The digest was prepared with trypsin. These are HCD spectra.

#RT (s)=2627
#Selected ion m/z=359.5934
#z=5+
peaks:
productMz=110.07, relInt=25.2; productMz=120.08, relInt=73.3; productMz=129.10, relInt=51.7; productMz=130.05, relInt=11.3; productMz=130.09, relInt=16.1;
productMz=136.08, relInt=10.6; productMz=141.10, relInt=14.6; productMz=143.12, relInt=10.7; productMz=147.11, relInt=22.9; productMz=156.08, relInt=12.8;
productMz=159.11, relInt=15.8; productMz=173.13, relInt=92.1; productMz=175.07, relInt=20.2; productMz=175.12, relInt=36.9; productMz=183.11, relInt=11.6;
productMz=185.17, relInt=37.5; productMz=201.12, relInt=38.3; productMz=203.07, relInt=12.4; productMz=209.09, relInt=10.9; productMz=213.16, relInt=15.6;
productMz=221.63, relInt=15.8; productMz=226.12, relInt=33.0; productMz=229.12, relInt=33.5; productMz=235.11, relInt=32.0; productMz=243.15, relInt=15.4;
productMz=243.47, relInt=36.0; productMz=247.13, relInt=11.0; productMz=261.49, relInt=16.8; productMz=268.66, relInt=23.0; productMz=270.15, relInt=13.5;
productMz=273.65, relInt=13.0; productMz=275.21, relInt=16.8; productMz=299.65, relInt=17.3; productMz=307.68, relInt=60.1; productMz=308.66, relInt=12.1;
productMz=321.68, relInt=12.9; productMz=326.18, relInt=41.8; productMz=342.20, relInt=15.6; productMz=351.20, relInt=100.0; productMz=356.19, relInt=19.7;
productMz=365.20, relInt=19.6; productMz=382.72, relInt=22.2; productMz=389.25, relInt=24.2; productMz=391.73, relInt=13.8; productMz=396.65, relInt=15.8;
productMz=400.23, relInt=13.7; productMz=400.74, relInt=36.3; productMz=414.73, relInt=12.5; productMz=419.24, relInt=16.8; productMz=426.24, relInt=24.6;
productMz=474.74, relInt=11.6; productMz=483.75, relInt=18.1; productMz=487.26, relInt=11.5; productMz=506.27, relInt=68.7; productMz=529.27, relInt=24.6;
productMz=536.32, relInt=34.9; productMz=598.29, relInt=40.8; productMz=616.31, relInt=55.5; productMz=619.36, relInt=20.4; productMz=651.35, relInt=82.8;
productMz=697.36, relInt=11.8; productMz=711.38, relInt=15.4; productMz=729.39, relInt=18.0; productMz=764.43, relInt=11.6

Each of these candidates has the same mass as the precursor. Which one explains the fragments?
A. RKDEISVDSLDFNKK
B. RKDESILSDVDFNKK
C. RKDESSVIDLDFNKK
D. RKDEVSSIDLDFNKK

Best fit: A
Count the b and y ions that match: 17 for A, 13 for B, 13 for C and 11 for D.

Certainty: confident, 99%
Explained peaks: 147.11 -> y1+ | 275.21 -> y2+ | 389.25 -> y3+ | 536.32 -> y4+ | 268.66 -> y4++ | 651.35 -> y5+ | 326.18 -> y5++ | 764.43 -> y6+ | 382.72 -> y6++ | 426.24 -> y7++ | 483.75 -> y8++ | 400.23 -> b3+ | 529.27 -> b4+ | 321.68 -> b5++ | 729.39 -> b6+ | 365.20 -> b6++ | 414.73 -> b7++ | 129.10 -> y1-H2O+ | 130.09 -> y1-NH3+ | 474.74 -> y8-H2O++ | 711.38 -> b6-H2O+ | 356.19 -> precursor-NH3^5 | 120.08 -> F immonium